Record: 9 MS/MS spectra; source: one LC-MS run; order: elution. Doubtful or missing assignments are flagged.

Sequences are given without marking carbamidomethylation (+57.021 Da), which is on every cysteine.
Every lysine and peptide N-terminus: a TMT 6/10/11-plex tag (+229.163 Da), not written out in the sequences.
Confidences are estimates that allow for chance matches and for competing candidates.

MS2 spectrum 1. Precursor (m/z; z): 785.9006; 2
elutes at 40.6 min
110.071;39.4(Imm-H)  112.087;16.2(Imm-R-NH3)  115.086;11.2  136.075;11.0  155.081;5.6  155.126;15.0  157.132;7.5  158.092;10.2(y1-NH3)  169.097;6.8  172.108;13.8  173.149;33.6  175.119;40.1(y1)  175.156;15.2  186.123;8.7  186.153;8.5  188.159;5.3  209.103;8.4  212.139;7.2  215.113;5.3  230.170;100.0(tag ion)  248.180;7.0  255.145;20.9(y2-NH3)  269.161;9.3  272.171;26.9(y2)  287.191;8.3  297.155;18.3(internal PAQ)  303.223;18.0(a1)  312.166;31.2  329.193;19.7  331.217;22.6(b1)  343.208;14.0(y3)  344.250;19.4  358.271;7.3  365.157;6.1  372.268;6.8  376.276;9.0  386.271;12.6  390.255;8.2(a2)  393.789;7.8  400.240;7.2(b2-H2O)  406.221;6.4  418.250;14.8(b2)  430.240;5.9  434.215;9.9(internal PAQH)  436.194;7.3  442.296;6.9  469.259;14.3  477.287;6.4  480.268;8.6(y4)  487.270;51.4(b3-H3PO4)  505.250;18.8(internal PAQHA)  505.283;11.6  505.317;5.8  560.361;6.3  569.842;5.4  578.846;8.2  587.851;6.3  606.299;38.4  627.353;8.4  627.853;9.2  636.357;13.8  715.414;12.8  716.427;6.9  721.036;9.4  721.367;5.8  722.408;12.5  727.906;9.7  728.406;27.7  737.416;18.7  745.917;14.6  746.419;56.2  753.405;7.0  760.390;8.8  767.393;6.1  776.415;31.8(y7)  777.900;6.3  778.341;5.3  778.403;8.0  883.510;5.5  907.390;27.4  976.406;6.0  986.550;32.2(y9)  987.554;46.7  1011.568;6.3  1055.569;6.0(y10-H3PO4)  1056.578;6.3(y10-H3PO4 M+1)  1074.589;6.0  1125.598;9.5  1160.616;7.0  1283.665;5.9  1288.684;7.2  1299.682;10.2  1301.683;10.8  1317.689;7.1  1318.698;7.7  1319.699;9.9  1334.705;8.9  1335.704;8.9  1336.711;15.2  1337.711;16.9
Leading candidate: TSS[Phospho]PIPAQHAPR
Confidence: 0.99
Close rivals: nothing close
Modifications: phosphorylation on S3
Backbone bonds with an ion: 8 of 11
Protein match: E3 ubiquitin-protein ligase RNF31 (RNF31, Q96EP0)
Protein positions: 435-446

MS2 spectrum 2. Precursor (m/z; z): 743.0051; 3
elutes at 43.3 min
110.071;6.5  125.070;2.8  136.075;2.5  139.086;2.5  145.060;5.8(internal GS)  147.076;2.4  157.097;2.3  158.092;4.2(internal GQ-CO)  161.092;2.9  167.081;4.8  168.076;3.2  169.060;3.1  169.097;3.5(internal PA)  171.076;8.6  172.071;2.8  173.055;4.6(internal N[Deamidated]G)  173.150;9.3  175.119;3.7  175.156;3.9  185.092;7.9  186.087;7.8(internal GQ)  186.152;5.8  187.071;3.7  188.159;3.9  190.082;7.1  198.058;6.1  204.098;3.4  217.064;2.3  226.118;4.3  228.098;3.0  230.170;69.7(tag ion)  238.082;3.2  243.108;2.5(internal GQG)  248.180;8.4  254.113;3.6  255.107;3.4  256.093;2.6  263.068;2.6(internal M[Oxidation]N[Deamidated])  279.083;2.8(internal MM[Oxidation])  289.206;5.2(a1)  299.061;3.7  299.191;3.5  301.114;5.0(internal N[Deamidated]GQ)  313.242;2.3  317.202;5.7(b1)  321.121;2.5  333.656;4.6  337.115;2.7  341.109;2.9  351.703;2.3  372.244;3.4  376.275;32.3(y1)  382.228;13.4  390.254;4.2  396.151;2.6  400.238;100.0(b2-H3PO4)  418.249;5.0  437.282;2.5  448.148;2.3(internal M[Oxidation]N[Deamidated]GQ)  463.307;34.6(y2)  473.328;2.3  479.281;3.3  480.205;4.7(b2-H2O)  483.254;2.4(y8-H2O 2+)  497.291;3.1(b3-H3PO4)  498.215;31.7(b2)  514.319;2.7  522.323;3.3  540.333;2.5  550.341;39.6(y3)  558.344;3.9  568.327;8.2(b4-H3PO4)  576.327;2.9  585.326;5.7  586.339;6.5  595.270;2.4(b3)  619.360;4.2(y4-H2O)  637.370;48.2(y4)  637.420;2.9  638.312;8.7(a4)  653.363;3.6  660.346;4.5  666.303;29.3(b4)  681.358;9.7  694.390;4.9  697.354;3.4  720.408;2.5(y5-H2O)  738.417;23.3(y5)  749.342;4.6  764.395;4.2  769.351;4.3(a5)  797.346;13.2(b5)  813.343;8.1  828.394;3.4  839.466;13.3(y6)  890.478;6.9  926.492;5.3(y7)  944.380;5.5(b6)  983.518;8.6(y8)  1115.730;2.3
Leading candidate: ST[Phospho]PAMM[Oxidation]N[Deamidated]GQGSTTSSSK
Confidence: 0.80
Close rivals: ST[Phospho]PAMM[Oxidation]NGQGSTTSSSK at M+1 (confidence 0.05); something else (confidence 0.15)
Protein match: Zinc finger protein AEBP2 (AEBP2, Q6ZN18)
Protein positions: 241-257

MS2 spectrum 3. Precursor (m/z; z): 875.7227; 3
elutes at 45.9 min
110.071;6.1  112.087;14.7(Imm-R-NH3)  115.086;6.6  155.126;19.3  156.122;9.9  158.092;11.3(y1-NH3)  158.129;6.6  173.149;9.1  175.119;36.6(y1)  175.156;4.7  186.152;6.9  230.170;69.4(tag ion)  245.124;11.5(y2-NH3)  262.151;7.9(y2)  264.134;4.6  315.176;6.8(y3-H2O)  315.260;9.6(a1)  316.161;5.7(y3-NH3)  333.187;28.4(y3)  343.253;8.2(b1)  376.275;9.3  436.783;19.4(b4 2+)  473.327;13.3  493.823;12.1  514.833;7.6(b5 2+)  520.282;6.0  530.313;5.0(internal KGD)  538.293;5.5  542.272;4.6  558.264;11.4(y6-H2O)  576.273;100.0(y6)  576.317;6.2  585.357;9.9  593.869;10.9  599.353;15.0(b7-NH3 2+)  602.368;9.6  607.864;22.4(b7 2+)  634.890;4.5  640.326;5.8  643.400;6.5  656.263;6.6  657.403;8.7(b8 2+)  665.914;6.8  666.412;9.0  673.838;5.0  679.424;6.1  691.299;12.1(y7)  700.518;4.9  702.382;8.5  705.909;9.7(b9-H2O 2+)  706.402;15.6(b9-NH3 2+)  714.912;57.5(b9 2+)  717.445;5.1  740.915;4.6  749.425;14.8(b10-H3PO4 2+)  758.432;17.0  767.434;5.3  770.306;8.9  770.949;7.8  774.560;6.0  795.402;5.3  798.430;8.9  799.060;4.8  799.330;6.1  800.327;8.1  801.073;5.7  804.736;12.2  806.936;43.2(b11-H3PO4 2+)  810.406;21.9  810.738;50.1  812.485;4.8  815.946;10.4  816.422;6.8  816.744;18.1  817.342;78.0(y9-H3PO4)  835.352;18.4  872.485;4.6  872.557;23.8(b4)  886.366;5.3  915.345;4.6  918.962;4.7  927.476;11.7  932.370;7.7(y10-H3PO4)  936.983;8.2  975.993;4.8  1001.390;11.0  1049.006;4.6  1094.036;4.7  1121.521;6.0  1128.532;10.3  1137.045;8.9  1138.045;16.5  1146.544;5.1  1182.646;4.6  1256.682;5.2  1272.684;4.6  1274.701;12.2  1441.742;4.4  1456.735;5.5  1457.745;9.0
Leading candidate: LKGDRGEVDS[Phospho]N[Deamidated]GS[Phospho]DGGEASR
Confidence: 0.90
Close rivals: nothing close
Modifications: phosphorylation on S10, deamidation on N11 and phosphorylation on S13
Backbone bonds with an ion: 11 of 19
Protein match: Lysine-specific demethylase 3B (KDM3B, Q7LBC6)
Protein positions: 302-321

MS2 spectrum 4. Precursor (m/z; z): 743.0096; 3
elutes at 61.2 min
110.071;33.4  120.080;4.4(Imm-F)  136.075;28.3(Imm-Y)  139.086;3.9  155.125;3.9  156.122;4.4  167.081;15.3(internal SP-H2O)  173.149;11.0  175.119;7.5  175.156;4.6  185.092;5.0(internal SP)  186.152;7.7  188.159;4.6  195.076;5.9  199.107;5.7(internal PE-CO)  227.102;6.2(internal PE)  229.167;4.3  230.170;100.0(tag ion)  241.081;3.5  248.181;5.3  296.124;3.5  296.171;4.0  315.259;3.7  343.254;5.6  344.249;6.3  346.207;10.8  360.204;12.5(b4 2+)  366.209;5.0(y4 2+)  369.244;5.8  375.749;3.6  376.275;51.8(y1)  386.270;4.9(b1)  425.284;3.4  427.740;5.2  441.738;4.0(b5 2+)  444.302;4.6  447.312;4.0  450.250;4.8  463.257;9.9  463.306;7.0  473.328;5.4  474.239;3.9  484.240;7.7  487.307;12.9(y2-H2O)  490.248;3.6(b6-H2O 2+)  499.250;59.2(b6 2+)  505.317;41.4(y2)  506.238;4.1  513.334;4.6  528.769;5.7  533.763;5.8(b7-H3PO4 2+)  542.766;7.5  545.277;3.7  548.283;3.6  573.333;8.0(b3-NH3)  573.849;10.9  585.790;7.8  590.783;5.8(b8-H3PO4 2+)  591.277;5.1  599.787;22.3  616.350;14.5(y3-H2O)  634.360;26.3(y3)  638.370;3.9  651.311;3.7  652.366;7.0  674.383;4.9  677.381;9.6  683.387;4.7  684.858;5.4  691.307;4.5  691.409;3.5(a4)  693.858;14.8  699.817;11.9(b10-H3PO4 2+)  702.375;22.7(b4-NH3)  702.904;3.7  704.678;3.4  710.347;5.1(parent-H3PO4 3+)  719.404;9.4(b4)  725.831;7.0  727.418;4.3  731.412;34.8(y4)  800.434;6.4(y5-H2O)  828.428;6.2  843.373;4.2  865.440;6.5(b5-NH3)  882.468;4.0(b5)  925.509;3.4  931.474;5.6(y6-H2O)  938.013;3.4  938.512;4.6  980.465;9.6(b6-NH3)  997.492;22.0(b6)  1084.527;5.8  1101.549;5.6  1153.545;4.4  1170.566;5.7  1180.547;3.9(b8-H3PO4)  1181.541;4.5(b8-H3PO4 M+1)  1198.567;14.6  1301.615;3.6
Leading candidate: RFGEYN[Deamidated]S[Phospho]NMSPEEK
Confidence: 0.90
Close rivals: nothing close
Modifications: deamidation on N6 and phosphorylation on S7
Backbone bonds with an ion: 8 of 13
Protein match: Nucleolar protein 14 (NOP14, P78316)
Protein positions: 87-100

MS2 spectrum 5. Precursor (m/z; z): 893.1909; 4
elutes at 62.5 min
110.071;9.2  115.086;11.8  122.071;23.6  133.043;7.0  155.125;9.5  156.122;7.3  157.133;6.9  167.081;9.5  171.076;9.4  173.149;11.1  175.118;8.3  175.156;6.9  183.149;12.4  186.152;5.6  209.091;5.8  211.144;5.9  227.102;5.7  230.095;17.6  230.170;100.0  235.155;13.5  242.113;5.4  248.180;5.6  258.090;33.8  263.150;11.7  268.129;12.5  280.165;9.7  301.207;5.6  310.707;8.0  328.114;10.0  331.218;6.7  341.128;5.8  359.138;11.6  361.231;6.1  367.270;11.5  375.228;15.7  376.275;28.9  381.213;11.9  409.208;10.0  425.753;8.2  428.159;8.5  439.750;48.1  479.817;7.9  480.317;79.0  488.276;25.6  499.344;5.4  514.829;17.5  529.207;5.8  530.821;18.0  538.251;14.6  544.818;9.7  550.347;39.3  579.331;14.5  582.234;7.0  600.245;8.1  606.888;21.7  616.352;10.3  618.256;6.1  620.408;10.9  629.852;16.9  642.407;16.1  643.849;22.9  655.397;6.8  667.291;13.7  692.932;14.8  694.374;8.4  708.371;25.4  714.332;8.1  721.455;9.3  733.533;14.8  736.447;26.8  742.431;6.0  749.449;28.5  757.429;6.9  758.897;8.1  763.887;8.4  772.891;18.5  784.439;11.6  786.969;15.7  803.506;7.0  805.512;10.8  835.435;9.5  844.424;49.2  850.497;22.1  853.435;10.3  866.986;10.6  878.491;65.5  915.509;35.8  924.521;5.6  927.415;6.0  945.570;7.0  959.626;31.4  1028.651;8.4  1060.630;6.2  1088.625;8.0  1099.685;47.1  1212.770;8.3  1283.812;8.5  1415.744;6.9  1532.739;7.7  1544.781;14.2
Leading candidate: unknown

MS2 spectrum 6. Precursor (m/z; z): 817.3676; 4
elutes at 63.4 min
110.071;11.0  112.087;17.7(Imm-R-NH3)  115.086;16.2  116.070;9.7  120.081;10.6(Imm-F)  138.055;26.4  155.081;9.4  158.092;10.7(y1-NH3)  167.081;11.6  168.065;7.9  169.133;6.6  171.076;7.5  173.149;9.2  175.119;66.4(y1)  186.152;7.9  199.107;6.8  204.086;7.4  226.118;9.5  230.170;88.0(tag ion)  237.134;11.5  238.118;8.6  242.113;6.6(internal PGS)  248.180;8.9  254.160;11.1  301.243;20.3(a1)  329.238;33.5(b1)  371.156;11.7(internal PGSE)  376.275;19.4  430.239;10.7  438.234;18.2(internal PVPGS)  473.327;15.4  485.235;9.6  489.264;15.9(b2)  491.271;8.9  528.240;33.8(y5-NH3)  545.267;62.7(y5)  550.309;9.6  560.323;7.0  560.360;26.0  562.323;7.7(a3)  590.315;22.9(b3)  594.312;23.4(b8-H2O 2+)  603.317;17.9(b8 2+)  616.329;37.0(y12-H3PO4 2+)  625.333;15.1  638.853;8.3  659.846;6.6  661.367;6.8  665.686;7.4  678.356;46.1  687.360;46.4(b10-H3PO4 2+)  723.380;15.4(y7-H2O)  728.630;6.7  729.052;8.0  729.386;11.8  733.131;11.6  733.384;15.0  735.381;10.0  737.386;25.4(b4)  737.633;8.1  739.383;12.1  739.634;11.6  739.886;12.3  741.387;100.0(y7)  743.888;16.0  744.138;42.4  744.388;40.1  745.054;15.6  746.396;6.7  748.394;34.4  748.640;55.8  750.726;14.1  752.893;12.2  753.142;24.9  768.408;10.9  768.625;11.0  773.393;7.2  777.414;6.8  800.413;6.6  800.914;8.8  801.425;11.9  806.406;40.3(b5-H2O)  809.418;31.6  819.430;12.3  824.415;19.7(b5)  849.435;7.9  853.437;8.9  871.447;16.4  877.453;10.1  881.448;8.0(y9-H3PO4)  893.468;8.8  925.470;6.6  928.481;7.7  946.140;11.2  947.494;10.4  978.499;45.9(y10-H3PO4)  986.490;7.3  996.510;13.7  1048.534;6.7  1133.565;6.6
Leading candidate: VCTFSPQRVS[Phospho]PTTS[Phospho]PRPAS[Phospho]PVPGSER
Confidence: 0.40
Close rivals: VCTFSPQRVS[Phospho]PTT[Phospho]SPRPAS[Phospho]PVPGSER (confidence 0.15); VCTFS[Phospho]PQRVS[Phospho]PTTSPRPAS[Phospho]PVPGSER (confidence 0.10); VCTFSPQRVS[Phospho]PTT[Phospho]S[Phospho]PRPASPVPGSER (confidence 0.10); something else (confidence 0.25)

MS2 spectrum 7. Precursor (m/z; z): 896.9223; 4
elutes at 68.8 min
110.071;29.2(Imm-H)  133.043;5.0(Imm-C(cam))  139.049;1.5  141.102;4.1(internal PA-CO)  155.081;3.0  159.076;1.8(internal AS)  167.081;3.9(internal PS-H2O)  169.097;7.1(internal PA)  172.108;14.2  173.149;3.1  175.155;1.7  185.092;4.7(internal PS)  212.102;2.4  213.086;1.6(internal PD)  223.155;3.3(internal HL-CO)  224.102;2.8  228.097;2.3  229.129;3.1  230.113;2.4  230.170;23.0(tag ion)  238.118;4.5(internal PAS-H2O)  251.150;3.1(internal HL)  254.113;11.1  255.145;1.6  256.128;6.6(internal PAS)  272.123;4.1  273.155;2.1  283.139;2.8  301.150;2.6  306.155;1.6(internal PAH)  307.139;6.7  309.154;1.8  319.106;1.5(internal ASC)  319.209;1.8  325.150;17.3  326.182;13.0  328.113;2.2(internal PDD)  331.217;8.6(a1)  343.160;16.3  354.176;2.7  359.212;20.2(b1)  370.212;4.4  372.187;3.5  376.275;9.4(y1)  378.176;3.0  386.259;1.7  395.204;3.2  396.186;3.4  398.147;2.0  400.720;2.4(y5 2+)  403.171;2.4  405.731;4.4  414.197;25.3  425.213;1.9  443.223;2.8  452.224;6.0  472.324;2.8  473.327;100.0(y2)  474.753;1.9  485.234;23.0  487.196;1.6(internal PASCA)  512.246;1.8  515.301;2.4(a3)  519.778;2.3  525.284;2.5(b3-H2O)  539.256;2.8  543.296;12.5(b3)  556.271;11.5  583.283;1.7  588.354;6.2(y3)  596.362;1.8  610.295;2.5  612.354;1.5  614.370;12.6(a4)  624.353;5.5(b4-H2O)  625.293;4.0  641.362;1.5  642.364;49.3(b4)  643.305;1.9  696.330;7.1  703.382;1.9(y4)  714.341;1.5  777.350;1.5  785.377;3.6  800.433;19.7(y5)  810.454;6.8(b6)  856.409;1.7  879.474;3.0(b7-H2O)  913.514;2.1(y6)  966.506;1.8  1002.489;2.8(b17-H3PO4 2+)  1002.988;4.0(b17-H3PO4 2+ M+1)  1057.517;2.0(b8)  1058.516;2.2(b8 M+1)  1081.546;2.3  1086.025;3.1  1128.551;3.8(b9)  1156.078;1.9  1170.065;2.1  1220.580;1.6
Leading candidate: EPSVPASCAVSATYERS[Phospho]PS[Phospho]PAHLPDDPK at M+1
Confidence: 0.20
Close rivals: EPSVPASCAVS[Phospho]ATYERSPS[Phospho]PAHLPDDPK at M+1 (confidence 0.20); EPSVPASCAVS[Phospho]ATYERS[Phospho]PSPAHLPDDPK at M+1 (confidence 0.15); EPSVPASCAVSAT[Phospho]YERSPS[Phospho]PAHLPDDPK at M+1 (confidence 0.10); something else (confidence 0.35)

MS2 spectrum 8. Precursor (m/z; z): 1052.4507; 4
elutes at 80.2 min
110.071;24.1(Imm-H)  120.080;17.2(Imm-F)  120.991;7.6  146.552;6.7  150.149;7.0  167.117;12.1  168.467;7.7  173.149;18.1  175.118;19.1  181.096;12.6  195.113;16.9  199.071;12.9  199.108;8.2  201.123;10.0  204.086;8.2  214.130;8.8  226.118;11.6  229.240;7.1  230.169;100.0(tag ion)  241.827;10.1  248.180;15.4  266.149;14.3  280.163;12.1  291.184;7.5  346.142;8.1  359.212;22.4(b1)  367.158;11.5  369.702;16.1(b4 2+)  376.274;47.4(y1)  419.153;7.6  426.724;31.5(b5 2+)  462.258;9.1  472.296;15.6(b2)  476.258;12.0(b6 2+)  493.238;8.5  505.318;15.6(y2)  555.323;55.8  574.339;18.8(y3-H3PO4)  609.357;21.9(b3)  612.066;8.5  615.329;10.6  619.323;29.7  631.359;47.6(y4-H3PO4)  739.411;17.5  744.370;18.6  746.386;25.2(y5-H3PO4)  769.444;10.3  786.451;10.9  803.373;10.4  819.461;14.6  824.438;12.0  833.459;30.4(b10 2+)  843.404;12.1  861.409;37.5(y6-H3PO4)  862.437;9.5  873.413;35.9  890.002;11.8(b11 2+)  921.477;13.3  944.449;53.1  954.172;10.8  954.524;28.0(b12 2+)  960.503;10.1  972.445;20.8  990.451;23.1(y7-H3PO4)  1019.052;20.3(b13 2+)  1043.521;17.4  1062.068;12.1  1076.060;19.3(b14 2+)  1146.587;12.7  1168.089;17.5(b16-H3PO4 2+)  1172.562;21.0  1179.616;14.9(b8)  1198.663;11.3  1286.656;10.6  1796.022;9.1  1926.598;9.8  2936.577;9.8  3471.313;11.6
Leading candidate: ELHENVLDKELEENDS[Phospho]ENS[Phospho]EFEDDGS[Phospho]EK
Confidence: 0.95
Close rivals: nothing close
Modifications: phosphorylation on S16, phosphorylation on S19 and phosphorylation on S26
Backbone bonds with an ion: 14 of 27
Protein match: 17S U2 SnRNP complex component HTATSF1 (HTATSF1, O43719)
Protein positions: 582-609

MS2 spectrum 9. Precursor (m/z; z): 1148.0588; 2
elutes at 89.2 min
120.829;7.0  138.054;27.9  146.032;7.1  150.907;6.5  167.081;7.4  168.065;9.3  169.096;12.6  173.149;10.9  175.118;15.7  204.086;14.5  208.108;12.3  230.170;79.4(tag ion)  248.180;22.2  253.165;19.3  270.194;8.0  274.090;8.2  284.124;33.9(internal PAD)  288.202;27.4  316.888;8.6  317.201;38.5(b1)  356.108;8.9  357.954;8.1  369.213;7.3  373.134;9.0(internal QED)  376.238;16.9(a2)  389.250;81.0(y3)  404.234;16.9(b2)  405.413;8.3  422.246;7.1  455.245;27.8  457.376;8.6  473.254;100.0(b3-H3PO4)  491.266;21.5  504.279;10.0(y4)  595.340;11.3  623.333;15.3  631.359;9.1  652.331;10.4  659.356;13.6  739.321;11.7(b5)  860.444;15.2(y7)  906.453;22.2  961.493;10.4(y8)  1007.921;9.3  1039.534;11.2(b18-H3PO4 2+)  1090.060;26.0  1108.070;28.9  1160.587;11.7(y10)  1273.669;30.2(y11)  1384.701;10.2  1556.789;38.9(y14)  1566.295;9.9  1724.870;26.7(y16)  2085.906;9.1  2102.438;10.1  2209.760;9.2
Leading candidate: SSS[Phospho]PAPADIAQTVQEDLRT
Confidence: 0.99
Close rivals: nothing close
Modifications: phosphorylation on S3
Backbone bonds with an ion: 10 of 18
Protein match: Ras GTPase-activating protein-binding protein 1 (G3BP1, Q13283)
Protein positions: 230-248

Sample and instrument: The sample was prepared from Homo sapiens. Sample conditions: material: biliary tract cancer cells; strain: KKU-100; time: 15 min; extract: Fe(III)-IMAC phosphopeptide enrichment. The proteins underwent trypsin digestion. Mass spectrometer: Q Exactive.